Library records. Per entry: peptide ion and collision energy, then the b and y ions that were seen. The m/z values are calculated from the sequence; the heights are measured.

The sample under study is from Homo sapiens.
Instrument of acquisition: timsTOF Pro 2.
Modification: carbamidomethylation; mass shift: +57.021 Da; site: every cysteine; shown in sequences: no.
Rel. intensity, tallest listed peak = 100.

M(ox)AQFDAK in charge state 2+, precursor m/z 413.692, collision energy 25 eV
218.1499 44 y2
219.0798 33 b2
333.1768 68 y3
347.1384 58 b3
480.2453 51 y4
494.2068 35 b4
608.3038 54 y5
679.3409 100 y6
680.2708 34 b6

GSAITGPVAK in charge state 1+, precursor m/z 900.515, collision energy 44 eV
329.1819 42 b4
414.2711 76 y4
471.2926 80 y5
487.2511 53 b6
572.3402 60 y6
683.3723 69 b8
685.4243 100 y7
754.4094 20 b9
756.4614 65 y8

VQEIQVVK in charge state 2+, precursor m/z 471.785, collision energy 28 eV
228.1343 21 b2
246.1812 39 y2
345.2496 21 y3
357.1768 18 b3
470.2609 26 b4
473.3082 33 y4
586.3923 49 y5
598.3195 38 b5
697.3879 25 b6
715.4349 100 y6
843.4935 30 y7

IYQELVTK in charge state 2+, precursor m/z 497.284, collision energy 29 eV
248.1605 39 y2
277.1547 37 b2
347.2289 27 y3
405.2133 13 b3
460.3130 17 y4
534.2559 39 b4
589.3555 57 y5
647.3399 13 b5
717.4141 100 y6
746.4083 6 b6
880.4775 70 y7

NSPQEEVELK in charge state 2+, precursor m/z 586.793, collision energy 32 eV
260.1969 26 y2
488.3079 100 y4
617.3505 83 y5
746.3931 48 y6
874.4517 54 y7
971.5044 98 y8

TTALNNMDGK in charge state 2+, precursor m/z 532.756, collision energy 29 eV
274.1397 25 b3
319.1612 54 y3
387.2238 24 b4
450.2017 99 y4
564.2446 51 y5
678.2875 100 y6
791.3716 83 y7
862.4088 99 y8

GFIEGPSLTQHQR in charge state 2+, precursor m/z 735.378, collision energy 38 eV
318.1812 84 b3
440.2365 70 y3
447.2238 38 b4
504.2453 15 b5
568.2950 14 y4
669.3427 100 y5
782.4268 61 y6
801.4141 64 b8
869.4588 42 y7
966.5115 32 y8
1023.5330 14 y9
1152.5756 58 y10

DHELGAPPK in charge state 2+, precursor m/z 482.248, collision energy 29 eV
244.1656 27 y2
253.0931 36 b2
341.2183 41 y3
382.1357 100 b3
412.2554 17 y4
552.2413 29 b5
582.3610 16 y6
623.2784 59 b6
711.4036 32 y7